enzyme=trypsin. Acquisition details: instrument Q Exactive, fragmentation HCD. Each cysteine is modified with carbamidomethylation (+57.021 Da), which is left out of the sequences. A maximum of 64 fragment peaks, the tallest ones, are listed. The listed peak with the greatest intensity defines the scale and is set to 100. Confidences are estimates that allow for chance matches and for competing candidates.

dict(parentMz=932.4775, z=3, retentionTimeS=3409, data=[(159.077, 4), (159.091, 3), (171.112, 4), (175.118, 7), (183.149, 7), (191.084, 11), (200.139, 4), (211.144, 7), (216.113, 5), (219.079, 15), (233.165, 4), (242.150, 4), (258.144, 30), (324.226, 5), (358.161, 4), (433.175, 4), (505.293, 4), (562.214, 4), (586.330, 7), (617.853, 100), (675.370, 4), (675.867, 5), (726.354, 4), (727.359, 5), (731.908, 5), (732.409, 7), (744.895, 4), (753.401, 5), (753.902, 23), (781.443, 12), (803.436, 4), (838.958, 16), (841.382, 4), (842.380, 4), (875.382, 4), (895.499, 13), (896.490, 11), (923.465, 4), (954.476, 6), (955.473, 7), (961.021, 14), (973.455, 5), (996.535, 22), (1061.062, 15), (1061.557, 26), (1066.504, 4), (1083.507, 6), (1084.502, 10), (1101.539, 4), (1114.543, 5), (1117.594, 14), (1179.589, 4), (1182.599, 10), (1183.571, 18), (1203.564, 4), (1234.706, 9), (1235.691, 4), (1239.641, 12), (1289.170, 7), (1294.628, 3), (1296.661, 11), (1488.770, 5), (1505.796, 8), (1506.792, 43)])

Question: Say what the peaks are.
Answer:
175.12,y1
505.29,y10^2
1234.71,y12
617.85,y12^2
675.37,y13^2
731.91,y14^2
781.44,y15^2
838.96,y16^2
895.50,y17^2
961.02,y18^2
996.54,y19^2
1061.06,y20^2
1117.59,y21^2
1239.64,y23^2
1289.17,y24^2
219.08,b2
433.18,b4
562.21,b5
875.38,b8
1182.60,b22^2
191.08,a2
171.11,internal VA
183.15,internal PI-CO
211.14,internal PI
258.14,internal SVA
358.16,internal DEL
675.87,y13^2 isotope
732.41,y14^2 isotope
1061.56,y20^2 isotope

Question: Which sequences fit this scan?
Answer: SMVDELEAMLDVIDPQPGGRPISVAR [0.99]

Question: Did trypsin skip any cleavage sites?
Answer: None.

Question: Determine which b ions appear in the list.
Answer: b2, b4, b5, b8 and b22.